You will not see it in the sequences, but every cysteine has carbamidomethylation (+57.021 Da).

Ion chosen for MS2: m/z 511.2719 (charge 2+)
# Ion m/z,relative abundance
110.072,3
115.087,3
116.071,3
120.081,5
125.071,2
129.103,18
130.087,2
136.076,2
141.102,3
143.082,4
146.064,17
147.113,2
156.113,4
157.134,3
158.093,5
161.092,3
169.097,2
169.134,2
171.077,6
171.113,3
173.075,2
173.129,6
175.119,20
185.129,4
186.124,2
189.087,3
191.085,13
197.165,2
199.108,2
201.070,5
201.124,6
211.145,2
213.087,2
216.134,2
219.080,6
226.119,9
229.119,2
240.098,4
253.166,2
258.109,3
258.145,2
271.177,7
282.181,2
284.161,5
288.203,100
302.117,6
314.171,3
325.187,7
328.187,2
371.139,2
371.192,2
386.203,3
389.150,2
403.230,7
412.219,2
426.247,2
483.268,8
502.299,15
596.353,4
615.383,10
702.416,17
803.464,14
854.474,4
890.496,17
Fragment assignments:
- 158.093: y1-17
- 161.092: internal ST-28
- 171.077: internal ST-18
- 173.129: internal SI-28
- 175.119: y1
- 189.087: internal ST
- 191.085: a2
- 201.070: b2-18
- 201.124: internal SI
- 219.080: b2
- 229.119: internal DL
- 271.177: y2-17
- 288.203: y2
- 302.117: b3-18
- 328.187: internal IVD
- 386.203: y3-17
- 389.150: b4-18
- 403.230: y3
- 502.299: y4
- 615.383: y5
- 702.416: y6
- 803.464: y7
- 890.496: y8
Possible peptides:
1. MSTSIVDLR - 99%
Formula: C42H76N12O15S
Calculated monoisotopic mass: 1020.5274 Da
Matched intensity: 64%
Backbone bonds with an ion: 8 of 8
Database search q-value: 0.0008
From protein: Calcium-activated chloride channel regulator 1 (Clca1, Q9D7Z6)
Measured neutral mass: 1020.529 Da
Order not shown by the fragments: none

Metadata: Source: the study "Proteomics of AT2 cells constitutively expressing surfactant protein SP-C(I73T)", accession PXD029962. The sample derives from Mus musculus. The sample: strain: C57BL/6J; material: isolated lung alveolar type 2 cells; genotype: Sftpc I73T knock-in with Emc3 deletion in AT2 cells (I73T/CreERT;Emc3 flox/flox). The protease used was trypsin. Instrument: Q Exactive HF (fragmentation by HCD).